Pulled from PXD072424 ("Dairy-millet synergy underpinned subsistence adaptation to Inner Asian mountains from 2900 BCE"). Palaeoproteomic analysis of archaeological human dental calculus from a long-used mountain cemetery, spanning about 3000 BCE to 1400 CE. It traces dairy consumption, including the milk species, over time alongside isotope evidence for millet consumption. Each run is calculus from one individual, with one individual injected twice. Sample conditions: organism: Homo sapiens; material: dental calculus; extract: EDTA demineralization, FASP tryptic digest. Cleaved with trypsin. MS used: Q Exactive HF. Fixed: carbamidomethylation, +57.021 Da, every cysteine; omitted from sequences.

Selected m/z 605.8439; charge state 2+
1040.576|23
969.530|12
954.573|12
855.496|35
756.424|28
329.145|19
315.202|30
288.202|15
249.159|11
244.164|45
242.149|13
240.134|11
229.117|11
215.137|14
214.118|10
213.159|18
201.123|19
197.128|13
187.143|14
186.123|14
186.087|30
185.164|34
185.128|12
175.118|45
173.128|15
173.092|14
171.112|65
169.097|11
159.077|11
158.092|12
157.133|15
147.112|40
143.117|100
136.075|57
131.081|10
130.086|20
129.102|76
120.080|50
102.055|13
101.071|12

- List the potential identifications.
  AVANVNDVIAPK
Reliability: very strong, 99%

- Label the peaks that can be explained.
  y1+ (147.112) | y2+ (244.164) | y3+ (315.202) | y7+ (756.424) | y8+ (855.496) | y9+ (969.530) | y10+ (1040.576) | b2+ (171.112) | b3+ (242.149) | y1-H2O+ (129.102) | y1-NH3+ (130.086) | a2+ (143.117) | internal-IA-CO (157.133) | internal-AN-CO (158.092) | internal-AP (169.097) | internal-IA (185.128) | internal-VI-CO (185.164) | internal-AN (186.087) | internal-NV-CO (186.123) | internal-VI (213.159) | internal-NV (214.118) | internal-VND (329.145)

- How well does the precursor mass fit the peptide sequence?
  theoretical_mz=605.8431; error=+1.2 ppm.

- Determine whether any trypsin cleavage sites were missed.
  Missed cleavages: none.

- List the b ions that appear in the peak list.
  b2 and b3.

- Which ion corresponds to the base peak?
  The ion at m/z 143.117 is a2+, corresponding to the first 2 residues (AV), charge 1+, minus CO.